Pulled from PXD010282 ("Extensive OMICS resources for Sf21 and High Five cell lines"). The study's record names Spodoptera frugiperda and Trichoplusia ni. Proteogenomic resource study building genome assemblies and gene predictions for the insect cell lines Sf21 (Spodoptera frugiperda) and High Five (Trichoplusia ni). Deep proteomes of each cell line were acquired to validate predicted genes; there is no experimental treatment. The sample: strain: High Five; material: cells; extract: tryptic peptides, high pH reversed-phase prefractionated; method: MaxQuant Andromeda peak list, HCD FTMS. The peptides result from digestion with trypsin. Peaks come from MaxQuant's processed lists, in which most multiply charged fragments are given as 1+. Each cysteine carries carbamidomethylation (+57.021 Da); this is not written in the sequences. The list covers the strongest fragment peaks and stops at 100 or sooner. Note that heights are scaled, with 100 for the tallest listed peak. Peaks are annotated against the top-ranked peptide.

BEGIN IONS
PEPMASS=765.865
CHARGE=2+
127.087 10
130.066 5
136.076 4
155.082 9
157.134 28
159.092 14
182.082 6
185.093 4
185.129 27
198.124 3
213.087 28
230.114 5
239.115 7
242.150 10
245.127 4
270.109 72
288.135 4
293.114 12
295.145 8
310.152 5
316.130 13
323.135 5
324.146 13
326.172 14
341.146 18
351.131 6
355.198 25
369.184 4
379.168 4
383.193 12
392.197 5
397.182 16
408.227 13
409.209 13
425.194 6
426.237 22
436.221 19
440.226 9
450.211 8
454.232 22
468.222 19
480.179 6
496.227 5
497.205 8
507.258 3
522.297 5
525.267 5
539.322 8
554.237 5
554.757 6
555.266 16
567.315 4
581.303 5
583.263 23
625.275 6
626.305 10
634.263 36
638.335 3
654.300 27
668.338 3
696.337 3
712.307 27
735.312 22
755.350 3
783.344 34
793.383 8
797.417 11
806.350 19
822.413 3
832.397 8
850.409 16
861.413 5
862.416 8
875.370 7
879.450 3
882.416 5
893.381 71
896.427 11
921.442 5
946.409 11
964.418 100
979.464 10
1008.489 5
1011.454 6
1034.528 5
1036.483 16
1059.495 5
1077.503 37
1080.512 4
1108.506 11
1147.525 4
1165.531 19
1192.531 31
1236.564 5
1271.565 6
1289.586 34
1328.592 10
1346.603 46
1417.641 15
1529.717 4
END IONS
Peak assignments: [(182.082, "y1 +Y"), (497.205, "y3 +WE"), (634.263, "y4 +H"), (735.312, "y5 +T"), (806.350, "y6 +A"), (893.381, "y7 +S"), (964.418, "y8 +A"), (1077.503, "y9 +L"), (1192.531, "y10 +D"), (1289.586, "y11 +P"), (1346.603, "y12 +G"), (1417.641, "y13 +A"), (185.129, "b2 +LA"), (242.150, "b3 +G"), (454.232, "b5 +PD"), (567.315, "b6 +L"), (1034.528, "b11"), (293.114, "y2-H2O"), (875.370, "y7-H2O"), (946.409, "y8-H2O"), (1059.495, "y9-H2O"), (1271.565, "y11-H2O"), (1328.592, "y12-H2O"), (436.221, "b5-H2O"), (157.134, "a2"), (426.237, "a5"), (539.322, "a6"), (127.087, "int. GP-CO"), (155.082, "int. GP"), (185.093, "int. PD-CO"), (213.087, "int. PD"), (230.114, "int. ASA"), (239.115, "int. TH"), (270.109, "int. GPD"), (288.135, "int. WE-CO"), (310.152, "int. ATH"), (316.130, "int. WE"), (324.146, "int. HW"), (326.172, "int. PDL"), (341.146, "int. AGPD"), (383.193, "int. GPDL"), (397.182, "int. SATH"), (425.194, "int. THW"), (554.237, "int. THWE"), (136.076, "immonium Y"), (159.092, "immonium W")]
Best hit: LAGPDLASATHWEY, 0.99
Share of listed intensity explained: 64%; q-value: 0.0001; Organism: Trichoplusia ni; Precursor neutral mass: 1529.715 Da